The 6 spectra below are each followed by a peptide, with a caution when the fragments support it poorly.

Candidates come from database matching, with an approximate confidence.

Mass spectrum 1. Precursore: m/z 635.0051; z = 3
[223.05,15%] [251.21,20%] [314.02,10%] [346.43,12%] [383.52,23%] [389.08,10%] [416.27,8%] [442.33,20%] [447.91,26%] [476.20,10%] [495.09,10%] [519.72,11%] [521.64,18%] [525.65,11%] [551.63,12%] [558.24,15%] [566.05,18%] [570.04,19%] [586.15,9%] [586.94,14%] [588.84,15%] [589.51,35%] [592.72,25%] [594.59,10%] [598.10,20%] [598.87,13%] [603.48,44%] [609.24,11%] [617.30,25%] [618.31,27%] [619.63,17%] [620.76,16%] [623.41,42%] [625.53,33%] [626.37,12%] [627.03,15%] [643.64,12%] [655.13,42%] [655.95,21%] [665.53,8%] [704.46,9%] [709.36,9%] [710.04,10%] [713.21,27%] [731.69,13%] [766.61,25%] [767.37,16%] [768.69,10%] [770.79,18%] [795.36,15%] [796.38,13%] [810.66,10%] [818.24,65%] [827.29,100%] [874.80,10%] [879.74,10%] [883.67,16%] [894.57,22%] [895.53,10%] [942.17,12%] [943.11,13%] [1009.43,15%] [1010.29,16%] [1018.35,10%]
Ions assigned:
* 827.29 = y15^2
* 655.13 = y12^2
* 589.51 = y16^3
* 713.21 = y13^2
* 447.91 = b8^2 or y8^2
* 766.61 = y7
* 894.57 = y8 or b8
* 251.21 = b2
* 442.33 = y4
* 598.10 = y11^2
* 883.67 = y16^2
* 1009.43 = b9
* 731.69 = b13^2
* 709.36 = b6
Best match: HLLDDN(+0.98)GQDKPVKPPTK
Reliability: firm, 99%
Could also be: none close

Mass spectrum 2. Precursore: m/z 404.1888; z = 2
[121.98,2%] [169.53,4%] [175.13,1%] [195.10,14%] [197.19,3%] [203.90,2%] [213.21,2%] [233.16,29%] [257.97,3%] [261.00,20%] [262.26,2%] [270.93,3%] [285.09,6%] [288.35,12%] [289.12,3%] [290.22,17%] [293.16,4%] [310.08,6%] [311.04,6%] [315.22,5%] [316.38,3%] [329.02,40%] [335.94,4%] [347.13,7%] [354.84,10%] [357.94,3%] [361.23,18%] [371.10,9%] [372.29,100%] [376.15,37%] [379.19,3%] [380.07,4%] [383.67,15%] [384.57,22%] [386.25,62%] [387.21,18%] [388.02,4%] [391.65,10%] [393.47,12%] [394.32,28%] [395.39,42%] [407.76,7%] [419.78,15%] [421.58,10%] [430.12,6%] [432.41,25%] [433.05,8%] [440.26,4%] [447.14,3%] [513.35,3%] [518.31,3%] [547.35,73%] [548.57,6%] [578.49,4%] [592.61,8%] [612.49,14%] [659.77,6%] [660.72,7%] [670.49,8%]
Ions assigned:
* 547.35 = y5
* 395.39 = precursor-18^2
* 376.15 = b3
* 233.16 = a2
* 432.41 = y4
* 261.00 = b2
* 361.23 = y3
* 290.22 = y2
* 447.14 = b4
* 518.31 = b5
* 175.13 = y1
Best match: M(+15.99)IDAADR
Reliability: firm, 99%
Could also be: none close

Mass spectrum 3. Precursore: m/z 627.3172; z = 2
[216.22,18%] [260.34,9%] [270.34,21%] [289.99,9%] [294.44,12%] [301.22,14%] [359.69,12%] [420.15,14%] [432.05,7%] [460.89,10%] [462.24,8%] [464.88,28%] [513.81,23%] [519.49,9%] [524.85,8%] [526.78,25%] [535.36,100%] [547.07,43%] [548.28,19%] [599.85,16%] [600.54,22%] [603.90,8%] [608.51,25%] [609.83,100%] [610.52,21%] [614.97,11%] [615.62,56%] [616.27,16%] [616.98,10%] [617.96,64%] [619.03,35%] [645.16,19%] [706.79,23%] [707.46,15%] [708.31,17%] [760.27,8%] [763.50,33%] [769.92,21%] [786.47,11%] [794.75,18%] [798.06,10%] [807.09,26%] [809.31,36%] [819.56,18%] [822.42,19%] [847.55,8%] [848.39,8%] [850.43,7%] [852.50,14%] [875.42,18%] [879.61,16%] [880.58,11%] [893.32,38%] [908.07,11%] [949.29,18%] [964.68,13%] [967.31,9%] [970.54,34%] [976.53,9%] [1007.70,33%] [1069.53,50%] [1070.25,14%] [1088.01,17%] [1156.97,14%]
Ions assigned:
* 535.36 = y9^2
* 617.96 = precursor-18^2
* 1069.53 = y9
* 547.07 = y5
* 893.32 = b8
* 970.54 = y8
* 822.42 = b7
* 875.42 = b8-18
* 707.46 = b6
* 289.99 = y2
* 432.05 = y4
Best match: AIVYM(+15.99)IDAADR
Reliability: firm, 99%
Could also be: none close

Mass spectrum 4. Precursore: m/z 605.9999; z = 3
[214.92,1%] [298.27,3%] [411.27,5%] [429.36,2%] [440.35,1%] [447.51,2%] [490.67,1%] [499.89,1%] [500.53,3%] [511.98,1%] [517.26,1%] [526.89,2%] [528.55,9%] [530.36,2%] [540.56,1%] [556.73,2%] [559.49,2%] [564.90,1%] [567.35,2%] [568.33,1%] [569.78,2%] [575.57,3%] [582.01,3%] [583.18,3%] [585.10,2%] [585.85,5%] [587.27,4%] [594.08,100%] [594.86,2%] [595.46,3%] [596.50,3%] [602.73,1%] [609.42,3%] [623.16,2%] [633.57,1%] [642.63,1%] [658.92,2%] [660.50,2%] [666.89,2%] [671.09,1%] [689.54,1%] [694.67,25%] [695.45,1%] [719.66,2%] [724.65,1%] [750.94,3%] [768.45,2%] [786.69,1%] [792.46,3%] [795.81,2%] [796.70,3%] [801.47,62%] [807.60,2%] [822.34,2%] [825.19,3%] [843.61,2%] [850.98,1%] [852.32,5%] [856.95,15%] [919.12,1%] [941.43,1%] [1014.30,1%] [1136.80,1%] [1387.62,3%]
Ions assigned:
* 594.08 = y11^2
* 801.47 = b10
* 694.67 = y13^2
* 411.27 = b6-18
* 298.27 = y3-17
* 500.53 = b7
* 429.36 = b6
Best match: AGAAGTAEATARLNVFAKP
Reliability: good, 85%
Could also be: none close

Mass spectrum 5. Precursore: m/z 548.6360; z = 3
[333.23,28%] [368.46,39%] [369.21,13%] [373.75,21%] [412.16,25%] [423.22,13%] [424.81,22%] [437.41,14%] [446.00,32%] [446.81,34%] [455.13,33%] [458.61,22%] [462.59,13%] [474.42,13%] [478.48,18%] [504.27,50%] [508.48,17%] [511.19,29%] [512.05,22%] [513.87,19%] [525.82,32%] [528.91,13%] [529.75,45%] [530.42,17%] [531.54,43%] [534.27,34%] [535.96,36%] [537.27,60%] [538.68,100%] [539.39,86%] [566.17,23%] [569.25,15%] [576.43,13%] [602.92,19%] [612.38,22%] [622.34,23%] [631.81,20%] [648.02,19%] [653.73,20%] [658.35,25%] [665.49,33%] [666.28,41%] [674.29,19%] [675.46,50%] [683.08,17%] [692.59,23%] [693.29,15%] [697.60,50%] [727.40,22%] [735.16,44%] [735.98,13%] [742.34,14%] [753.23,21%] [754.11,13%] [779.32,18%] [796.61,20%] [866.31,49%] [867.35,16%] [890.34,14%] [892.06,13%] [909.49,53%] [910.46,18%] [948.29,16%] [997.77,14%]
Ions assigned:
* 539.39 = y5
* 735.16 = b15^2
* 665.49 = b7
* 525.82 = y10^2
* 333.23 = b7^2
* 631.81 = y12^2
Best match: HGGENVAAVLRAHGVR with an M+1 precursor
Reliability: speculative, 35%
Could also be: none close

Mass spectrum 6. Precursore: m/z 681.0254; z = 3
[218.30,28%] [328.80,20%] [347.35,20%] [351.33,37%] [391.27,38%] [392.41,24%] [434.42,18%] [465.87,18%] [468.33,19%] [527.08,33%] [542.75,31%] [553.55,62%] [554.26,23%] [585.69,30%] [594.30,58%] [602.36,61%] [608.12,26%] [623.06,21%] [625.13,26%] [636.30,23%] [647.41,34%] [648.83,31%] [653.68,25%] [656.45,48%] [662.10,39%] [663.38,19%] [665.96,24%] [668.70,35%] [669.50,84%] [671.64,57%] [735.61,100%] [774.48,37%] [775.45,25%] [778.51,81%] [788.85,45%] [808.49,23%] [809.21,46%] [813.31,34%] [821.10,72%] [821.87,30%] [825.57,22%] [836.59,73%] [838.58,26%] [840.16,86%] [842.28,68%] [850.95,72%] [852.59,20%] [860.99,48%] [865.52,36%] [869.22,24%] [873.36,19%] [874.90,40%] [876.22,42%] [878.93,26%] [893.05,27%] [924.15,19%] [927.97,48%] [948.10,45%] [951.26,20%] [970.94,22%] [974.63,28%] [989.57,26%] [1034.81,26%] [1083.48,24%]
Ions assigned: no ion series assigned
Best match: unknown

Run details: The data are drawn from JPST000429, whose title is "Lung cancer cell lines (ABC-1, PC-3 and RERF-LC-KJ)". The sample was prepared from Homo sapiens. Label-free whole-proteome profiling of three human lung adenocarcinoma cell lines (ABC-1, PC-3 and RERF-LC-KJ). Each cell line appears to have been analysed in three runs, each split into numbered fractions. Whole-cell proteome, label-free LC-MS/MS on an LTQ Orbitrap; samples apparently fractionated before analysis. Protein cleavage by trypsin. Spectra were acquired by CID fragmentation; the instrument was LTQ Orbitrap. Low-resolution MS/MS; allow 0.5 m/z on fragment masses.